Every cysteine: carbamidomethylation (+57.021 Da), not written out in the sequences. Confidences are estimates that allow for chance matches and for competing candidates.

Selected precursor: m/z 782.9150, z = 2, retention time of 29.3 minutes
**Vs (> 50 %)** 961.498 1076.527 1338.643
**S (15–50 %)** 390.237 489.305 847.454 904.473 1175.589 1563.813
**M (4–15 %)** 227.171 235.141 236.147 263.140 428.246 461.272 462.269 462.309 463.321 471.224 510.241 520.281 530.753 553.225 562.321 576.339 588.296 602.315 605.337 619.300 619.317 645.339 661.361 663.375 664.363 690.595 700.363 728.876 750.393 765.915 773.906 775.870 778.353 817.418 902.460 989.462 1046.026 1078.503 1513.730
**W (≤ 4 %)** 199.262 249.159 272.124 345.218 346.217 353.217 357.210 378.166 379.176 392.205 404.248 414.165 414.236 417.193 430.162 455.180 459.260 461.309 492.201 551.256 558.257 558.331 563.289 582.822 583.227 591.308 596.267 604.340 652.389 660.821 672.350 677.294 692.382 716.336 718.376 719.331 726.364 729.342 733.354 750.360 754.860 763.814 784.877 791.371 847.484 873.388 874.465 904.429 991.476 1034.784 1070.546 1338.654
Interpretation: LLYVDGGPSTTGTVGK
Chance of being right: 99%
Could also be: none in contention
PTMs: none
Molecular formula: C69H113N17O24
Mass error: +0.6 ppm
Matched intensity: 49%
Bonds covered: 12 of 15
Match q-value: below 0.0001
Protein: Beta-ketoacyl-[acyl-carrier-protein] synthase III (fabH, Q9A8I4)
Residues: 194-209
Taxon: Caulobacter vibrioides
Measured neutral mass: 1563.815 Da
Termini: one end was not made by the enzyme
Order taken from the database: T13-K16
Marked peaks:
404.248 → y4
461.272 → y5
562.321 → y6
663.375 → y7
750.393 → y8
847.454 → y9
904.473 → y10
961.498 → y11
1076.527 → y12
1175.589 → y13
588.296 → y13^2+
1338.654 → y14
726.364 → y15^2+
227.171 → b2
390.237 → b3
489.305 → b4
604.340 → b5
661.361 → b6
718.376 → b7
902.460 → b9
660.821 → y14-18^2+
700.363 → b7-18
461.309 → a4
576.339 → a5
874.465 → a9
773.906 → parent-18^2+
263.140 → YV internal
272.124 → VDG internal
378.166 → YVD internal

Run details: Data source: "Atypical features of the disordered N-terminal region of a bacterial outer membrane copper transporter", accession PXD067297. The sample was taken from Caulobacter vibrioides NA1000. Recorded for this sample: strain: NA1000; medium: PYE. Protease used: trypsin. The measurements were made on timsTOF Pro.